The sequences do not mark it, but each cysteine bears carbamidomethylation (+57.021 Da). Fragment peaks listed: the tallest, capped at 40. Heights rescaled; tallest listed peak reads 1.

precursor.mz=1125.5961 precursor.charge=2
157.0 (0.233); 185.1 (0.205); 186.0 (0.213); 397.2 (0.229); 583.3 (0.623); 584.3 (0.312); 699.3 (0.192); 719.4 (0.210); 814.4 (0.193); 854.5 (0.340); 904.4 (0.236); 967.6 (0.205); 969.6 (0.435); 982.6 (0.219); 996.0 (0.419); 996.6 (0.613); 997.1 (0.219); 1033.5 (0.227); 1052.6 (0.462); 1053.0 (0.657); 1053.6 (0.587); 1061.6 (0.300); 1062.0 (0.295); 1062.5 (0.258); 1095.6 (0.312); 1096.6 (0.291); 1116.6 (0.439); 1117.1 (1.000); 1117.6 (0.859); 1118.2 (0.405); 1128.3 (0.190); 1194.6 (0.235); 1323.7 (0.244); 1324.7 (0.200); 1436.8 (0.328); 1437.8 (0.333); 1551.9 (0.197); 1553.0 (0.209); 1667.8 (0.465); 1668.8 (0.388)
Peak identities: 397.2 (y3) | 583.3 (y4) | 854.5 (y6) | 967.6 (y7) | 1095.6 (y8) | 1194.6 (y9) | 1323.7 (y10) | 1436.8 (y11) | 719.4 (y11^2+) | 1551.9 (y12) | 904.4 (y15^2+) | 1033.5 (y17^2+) | 185.1 (b2) | 699.3 (b7) | 814.4 (b8) | 1667.8 (b15) | 996.0 (b17^2+) | 1052.6 (b18^2+) | 157.0 (a2) | 1116.6 (p-18^2+) | 1117.6 (p-17^2+) | 584.3 (y4 13C) | 1324.7 (y10 13C) | 1437.8 (y11 13C) | 1668.8 (b15 13C)
Leading candidate: ALEEANADLEVKIRDWHLK, probability 0.99
Modifications: none
Molecular formula: C100H160N28O31
Bonds covered: 13 of 18
Protein's organism: Homo sapiens

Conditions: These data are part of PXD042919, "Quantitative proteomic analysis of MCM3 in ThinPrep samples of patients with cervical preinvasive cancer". The biological source of the sample is Homo sapiens. Sample conditions: material: cervical cytology cells (ThinPrep liquid-based sample); method: Orbitrap Fusion, DDA. Proteins were proteolysed with trypsin. Expect fragment mass errors of up to 0.5 m/z.